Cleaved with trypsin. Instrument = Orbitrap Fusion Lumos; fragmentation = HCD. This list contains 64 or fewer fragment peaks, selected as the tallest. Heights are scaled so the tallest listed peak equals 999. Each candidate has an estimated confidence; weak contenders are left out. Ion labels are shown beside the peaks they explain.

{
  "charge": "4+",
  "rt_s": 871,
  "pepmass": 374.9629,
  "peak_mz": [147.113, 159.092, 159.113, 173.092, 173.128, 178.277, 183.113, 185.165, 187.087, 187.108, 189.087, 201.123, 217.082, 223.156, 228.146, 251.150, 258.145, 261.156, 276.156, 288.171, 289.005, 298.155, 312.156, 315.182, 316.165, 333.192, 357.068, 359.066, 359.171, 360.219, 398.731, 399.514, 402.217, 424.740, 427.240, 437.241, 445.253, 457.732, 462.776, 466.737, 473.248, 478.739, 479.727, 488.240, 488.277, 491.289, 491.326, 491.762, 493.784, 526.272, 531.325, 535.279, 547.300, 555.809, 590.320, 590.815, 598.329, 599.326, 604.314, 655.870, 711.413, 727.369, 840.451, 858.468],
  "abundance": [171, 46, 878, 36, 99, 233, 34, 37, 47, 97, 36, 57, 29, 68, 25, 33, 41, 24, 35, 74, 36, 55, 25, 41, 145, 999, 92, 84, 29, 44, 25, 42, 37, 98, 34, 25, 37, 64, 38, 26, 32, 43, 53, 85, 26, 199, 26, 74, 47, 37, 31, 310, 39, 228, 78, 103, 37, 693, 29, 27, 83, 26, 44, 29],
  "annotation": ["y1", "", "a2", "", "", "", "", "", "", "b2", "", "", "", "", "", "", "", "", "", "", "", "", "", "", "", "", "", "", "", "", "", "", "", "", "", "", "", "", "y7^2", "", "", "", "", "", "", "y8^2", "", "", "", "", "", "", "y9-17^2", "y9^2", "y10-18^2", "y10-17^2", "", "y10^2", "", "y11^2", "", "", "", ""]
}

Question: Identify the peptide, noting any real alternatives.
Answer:
1) SVLSEGHQRTVRK	0.99

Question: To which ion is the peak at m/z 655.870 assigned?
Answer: The peak at m/z 655.870 is the ion y11^2, which here means the last 11 residues (LSEGHQRTVRK), charge 2+.

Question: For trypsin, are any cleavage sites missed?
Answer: The sequence shows 2: after R9 and R12.

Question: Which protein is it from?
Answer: Probable cytosolic iron-sulfur protein assembly protein CIAO1 (CIAO1, O76071, Homo sapiens), residues 54 to 66 (shared; other genes: 1).

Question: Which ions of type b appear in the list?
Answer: b2.